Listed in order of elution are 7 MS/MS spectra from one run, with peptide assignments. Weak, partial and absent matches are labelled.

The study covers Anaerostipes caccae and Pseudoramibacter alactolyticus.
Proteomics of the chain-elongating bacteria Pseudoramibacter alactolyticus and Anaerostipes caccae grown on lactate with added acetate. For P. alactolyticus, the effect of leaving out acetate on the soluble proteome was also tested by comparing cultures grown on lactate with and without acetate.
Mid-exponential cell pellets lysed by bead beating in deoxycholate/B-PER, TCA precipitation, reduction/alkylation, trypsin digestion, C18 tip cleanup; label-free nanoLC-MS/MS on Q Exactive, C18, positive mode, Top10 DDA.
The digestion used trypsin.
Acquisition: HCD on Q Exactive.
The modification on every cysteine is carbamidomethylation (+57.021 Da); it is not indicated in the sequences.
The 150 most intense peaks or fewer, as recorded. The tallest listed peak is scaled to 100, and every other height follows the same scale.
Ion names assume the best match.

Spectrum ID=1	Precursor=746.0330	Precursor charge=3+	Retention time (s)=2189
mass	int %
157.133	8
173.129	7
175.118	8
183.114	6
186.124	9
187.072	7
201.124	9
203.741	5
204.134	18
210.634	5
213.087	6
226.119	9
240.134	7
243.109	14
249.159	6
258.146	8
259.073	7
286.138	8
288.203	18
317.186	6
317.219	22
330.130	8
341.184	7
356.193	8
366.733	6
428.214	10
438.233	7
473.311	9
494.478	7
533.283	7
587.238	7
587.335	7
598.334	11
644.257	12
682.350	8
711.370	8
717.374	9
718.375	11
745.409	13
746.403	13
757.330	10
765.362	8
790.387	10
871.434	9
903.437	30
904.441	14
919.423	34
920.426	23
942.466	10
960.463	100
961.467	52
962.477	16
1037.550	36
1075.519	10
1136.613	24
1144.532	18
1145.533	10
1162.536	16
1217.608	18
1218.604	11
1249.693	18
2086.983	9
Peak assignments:
960.463 → y10
961.467 → y10 isotope
919.423 → b9
903.437 → y9
920.426 → b9 isotope
317.219 → y3
1144.532 → b12-18
204.134 → y2
1217.608 → y13
1162.536 → b12
962.477 → y10 2nd isotope
904.441 → y9 isotope
718.375 → y7 isotope
1218.604 → y13 isotope
942.466 → y10-18
1145.533 → b12-18 isotope
790.387 → b8
1075.519 → b11
473.311 → y5
717.374 → y7
871.434 → y18-17^2
226.119 → b3-17
201.124 → internal-SI
186.124 → b2
330.130 → internal-EAE
286.138 → internal-EVG
258.146 → internal-GSI
240.134 → internal-GSI-18
187.072 → internal-GE
173.129 → internal-SI-28
183.114 → internal-SI-18
Ranked matches:
1. GKGM(ox)SIEAEVGSIGGEEDGVIGK picked at isotope +1 | 99%
Elemental formula: C92H155N25O37S | Calculated mass: 2234.0736 Da | Backbone bonds with an ion: 12 of 22

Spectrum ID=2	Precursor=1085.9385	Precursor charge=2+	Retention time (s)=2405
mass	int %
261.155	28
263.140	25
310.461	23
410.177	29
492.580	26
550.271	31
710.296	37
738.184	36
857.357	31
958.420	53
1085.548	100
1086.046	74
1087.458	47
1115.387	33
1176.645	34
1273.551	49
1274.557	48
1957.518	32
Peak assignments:
958.420 → y8
1273.551 → y10
1274.557 → y10 isotope
710.296 → y6
857.357 → y7
550.271 → y5
410.177 → b3
261.155 → y2
263.140 → b2
Ranked matches:
1. YVM(ox)NDEEWETFCTGMNK picked at isotope +1 | 98%
Elemental formula: C92H132N22O33S3 | Calculated mass: 2168.8489 Da | Backbone bonds with an ion: 8 of 16

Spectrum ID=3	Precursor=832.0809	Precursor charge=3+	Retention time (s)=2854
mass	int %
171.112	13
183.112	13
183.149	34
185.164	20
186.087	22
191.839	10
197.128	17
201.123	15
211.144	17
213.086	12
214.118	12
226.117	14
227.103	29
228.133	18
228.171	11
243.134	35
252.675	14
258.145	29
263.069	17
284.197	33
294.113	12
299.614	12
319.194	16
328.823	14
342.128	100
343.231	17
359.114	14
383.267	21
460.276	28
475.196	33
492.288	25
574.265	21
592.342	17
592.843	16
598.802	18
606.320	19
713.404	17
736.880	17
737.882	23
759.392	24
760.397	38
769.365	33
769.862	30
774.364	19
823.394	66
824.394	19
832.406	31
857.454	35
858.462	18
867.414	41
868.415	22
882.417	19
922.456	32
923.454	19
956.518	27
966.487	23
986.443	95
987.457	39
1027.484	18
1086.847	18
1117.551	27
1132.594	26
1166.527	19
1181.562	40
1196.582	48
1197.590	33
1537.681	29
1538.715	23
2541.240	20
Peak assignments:
342.128 → internal-PED
986.443 → y8
823.394 → y7
1196.582 → y10
760.397 → y7-64 isotope
857.454 → b8
1197.590 → y10 isotope
475.196 → internal-VSCQ
769.365 → y13^2
284.197 → b3
922.456 → y8-64
769.862 → y13^2 isotope
1537.681 → y13
956.518 → b9
1132.594 → y10-64
492.288 → y4
759.392 → y7-64
383.267 → b4
923.454 → y8-64 isotope
824.394 → y7 isotope
858.462 → b8 isotope
598.802 → y10^2
171.112 → b2
228.171 → y2-18
Ranked matches:
1. GLIVSCQVVPEDPIYTDDM(ox)VVK picked at isotope +1 | 90%
Elemental formula: C109H177N25O37S2 | Calculated mass: 2492.2179 Da | Backbone bonds with an ion: 9 of 21

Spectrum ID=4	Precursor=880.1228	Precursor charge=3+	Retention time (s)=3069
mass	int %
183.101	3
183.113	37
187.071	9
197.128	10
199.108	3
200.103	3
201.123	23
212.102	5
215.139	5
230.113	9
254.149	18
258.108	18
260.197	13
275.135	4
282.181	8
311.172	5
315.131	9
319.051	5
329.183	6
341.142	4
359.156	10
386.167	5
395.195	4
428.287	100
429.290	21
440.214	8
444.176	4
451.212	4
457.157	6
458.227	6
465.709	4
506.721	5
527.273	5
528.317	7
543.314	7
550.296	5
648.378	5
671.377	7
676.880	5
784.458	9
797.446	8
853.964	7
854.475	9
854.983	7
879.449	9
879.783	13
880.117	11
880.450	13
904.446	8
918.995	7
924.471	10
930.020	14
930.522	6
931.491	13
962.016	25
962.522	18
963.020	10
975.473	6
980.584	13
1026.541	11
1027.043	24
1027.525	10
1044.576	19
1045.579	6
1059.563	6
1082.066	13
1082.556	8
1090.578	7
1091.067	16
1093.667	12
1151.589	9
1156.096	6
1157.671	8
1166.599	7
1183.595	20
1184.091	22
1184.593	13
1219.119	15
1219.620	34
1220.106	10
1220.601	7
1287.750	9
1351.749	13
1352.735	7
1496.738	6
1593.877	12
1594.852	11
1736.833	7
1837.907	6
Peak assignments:
428.287 → y4
183.113 → b2-18
1219.620 → y22^2 isotope
962.016 → y17^2
1027.043 → y18^2 isotope
201.123 → b2
1184.091 → y21^2 isotope
429.290 → y4 isotope
1183.595 → y21^2
1044.576 → y9
258.108 → internal-EQ
962.522 → y17^2 isotope
254.149 → b3-18
1219.119 → y22^2
930.020 → y17-64^2
931.491 → y8
260.197 → y2
880.450 → p^3 2nd isotope
1184.593 → y21^2 2nd isotope
980.584 → y9-64
1351.749 → y12
1082.066 → y19-17^2
879.783 → p^3
1593.877 → y14
1093.667 → y10-64
880.117 → p^3 isotope
1026.541 → y18^2
359.156 → internal-TAGE
963.020 → y17^2 2nd isotope
784.458 → y7
230.113 → internal-TAG
187.071 → internal-GE
315.131 → internal-GEQ
1287.750 → y12-64
797.446 → y14^2
282.181 → internal-PAI
440.214 → b5-18
1157.671 → y10
671.377 → y6
543.314 → y5
1090.578 → y19^2
329.183 → b4
458.227 → b5
975.473 → b18-17^2
1045.579 → y9 isotope
930.522 → y17-64^2 isotope
386.167 → internal-AGEQ
212.102 → internal-TAG-18
311.172 → b4-18
444.176 → internal-GEQE
Ranked matches:
1. VTAGEQESEILEGHILM(ox)IQDPAIK picked at isotope +1 | 99%
Elemental formula: C114H189N29O40S | Calculated mass: 2636.3367 Da | Backbone bonds with an ion: 16 of 23

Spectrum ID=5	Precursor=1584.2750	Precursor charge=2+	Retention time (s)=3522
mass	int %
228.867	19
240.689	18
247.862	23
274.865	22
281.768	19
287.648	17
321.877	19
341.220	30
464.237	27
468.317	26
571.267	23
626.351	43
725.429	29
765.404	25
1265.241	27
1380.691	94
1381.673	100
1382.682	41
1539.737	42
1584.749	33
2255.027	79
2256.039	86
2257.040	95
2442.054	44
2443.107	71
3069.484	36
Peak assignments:
1381.673 → b13
2257.040 → y21 2nd isotope
1380.691 → y13
2256.039 → y21 isotope
2255.027 → y21
626.351 → b7
1382.682 → b13 isotope
341.220 → internal-GIAV
725.429 → b8
464.237 → y4
765.404 → y7
Ranked matches:
1. VLGDGIAVWPEEDVFSAPCTGTVTTVTDTK picked at isotope +2 | 60%

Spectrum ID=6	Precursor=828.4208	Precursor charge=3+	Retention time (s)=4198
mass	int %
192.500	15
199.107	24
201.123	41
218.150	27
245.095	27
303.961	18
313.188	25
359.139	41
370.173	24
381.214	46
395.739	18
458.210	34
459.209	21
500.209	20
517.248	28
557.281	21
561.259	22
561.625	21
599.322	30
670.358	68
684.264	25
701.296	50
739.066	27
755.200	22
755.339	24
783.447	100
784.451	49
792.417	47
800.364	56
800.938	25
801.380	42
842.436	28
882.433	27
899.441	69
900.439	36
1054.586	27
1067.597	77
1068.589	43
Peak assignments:
783.447 → y7
1067.597 → y10
899.441 → b9
670.358 → y6
800.364 → b8
701.296 → b7
784.451 → y7 isotope
792.417 → y15^2
381.214 → y3
359.139 → internal-PM(ox)N
201.123 → y2-17
900.439 → b9 isotope
458.210 → internal-PM(ox)NV
599.322 → y5
245.095 → internal-PM(ox)
218.150 → y2
684.264 → b7-17
313.188 → internal-NVV
370.173 → internal-PTGN
199.107 → internal-PT
557.281 → internal-PM(ox)NVV
459.209 → internal-PM(ox)NV isotope
Ranked matches:
1. AGDPM(ox)NVVVPTGNFGNILAAFYAK picked at isotope +1 | 80%
2. AGDP(ox)MNVVVPTGNFGNILAAFYAK picked at isotope +1 | 5%
Positional isomers that this scan does not fully resolve.

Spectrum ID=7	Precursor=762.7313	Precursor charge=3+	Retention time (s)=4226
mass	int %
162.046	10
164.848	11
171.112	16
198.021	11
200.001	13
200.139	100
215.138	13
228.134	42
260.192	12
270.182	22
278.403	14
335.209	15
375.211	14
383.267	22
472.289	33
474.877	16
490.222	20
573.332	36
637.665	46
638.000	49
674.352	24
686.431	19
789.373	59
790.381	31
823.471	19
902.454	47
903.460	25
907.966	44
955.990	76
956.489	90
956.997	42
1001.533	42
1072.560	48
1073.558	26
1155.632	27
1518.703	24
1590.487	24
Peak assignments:
200.139 → a2
956.489 → b17^2 isotope
955.990 → b17^2
638.000 → y17^3 isotope
637.665 → y17^3
956.997 → b17^2 2nd isotope
228.134 → b2
573.332 → y5
472.289 → y4
1155.632 → y10
686.431 → y6
823.471 → y7
375.211 → b3
Ranked matches:
1. NIFPPADDIFNAFHLTPLSR picked at isotope +1 | 90%
Elemental formula: C107H157N27O29 | Calculated mass: 2284.1641 Da | Backbone bonds with an ion: 8 of 19